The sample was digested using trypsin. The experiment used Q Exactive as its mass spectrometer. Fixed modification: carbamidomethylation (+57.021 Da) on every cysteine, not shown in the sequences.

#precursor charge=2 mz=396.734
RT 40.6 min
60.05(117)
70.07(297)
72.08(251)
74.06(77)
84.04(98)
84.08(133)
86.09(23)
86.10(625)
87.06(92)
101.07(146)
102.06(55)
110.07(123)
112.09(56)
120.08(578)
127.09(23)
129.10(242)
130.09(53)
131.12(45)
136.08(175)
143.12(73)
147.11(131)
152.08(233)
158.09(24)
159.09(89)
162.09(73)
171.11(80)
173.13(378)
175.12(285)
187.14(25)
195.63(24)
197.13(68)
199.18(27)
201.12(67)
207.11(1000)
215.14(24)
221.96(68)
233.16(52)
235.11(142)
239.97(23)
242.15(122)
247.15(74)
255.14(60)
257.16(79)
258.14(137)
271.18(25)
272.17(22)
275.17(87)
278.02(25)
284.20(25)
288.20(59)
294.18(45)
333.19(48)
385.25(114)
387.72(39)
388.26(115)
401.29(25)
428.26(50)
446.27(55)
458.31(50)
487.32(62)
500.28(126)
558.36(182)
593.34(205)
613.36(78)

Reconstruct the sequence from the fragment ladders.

The precursor sits at m/z 396.734 with charge 2+, so the neutral mass is 791.453 Da.

y ladder as read from the C-terminus, with water plus a proton (19.018) as the base:
y1 147.11: +128.09 = K
y2 275.17: +128.06 = Q
y3 388.26: +113.09 = L/I
y4 487.32: +99.06 = V
y5 558.36: +71.04 = A
Last y ion to whole peptide (MH+): 234.10 = a gap, perhaps A + Y, or F + S, or H + P

Sequence with mass gaps: (234.10 Da)AVLQK. L = Leu or Ile.

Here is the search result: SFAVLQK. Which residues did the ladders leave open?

- SF: calculated 234.100, observed 234.10
The peptide's calculated mass is 791.454 Da.

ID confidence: firm
Explained peaks: 60.05 = a1+, 72.08 = imm(V), 84.04 = imm(Q-NH3), 84.08 = imm(K-NH3), 86.10 = imm(L/I), 101.07 = imm(Q), 120.08 = imm(F), 129.10 = y1-H2O+, 130.09 = y1-NH3+, 143.12 = int. AV-CO, 147.11 = y1+, 171.11 = int. AV, 207.11 = a2+, 235.11 = b2+, 242.15 = int. LQ, 257.16 = y2-H2O+, 258.14 = y2-NH3+, 271.18 = y5-NH3++, 275.17 = y2+, 284.20 = int. AVL, 388.26 = y3+, 487.32 = y4+, 558.36 = y5+